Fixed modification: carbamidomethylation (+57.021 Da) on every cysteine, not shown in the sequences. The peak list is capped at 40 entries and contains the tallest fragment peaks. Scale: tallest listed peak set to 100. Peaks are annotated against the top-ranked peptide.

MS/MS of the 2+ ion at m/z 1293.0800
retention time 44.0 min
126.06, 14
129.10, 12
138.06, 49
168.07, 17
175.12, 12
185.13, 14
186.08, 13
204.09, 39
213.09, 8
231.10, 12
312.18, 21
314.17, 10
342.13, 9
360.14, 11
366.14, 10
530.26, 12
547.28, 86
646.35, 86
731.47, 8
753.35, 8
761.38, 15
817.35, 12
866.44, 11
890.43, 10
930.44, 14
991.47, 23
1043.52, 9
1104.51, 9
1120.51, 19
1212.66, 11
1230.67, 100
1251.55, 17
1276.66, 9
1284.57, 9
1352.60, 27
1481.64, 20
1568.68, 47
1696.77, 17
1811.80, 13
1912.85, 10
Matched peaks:
175.12 y1+
185.13 b2+
213.09 int. ET-H2O
231.10 int. ET
314.17 b3+
342.13 int. ETE-H2O
360.14 int. ETE
530.26 y5-NH3+
547.28 y5+
646.35 y6+
761.38 y7+
890.43 y8+
991.47 y9+
1104.51 b10+
1120.51 y10+
1251.55 y11+
1284.57 p-NH3++
1352.60 y12+
1481.64 y13+
1568.68 y14+
1696.77 y15+
1811.80 y16+
1912.85 y17+
Potential peptides:
- LAETEETDKSETMETEDVPTSSR (99%)
Modifications: none | Molecular formula: C103H169N27O48S | Precursor mass error: +4.7 ppm | Matched intensity: 58% | Backbone bonds with an ion: 16 of 22 | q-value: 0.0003 | Protein match: Transferrin receptor protein 1 (Tfrc, Q62351) | Taxon: Mus musculus | Order not shown by the fragments: L1-A2, T4-E6, P19-S22

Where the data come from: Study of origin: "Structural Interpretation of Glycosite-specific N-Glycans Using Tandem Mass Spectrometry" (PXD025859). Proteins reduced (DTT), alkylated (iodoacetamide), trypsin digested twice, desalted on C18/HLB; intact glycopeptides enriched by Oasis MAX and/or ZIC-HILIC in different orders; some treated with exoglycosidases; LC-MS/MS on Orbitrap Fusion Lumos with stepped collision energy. Sample conditions: organism: Mus musculus; material: brain; treatment: sialidase. Proteins were proteolysed with trypsin. How were the spectra acquired? On Orbitrap Fusion Lumos, using HCD.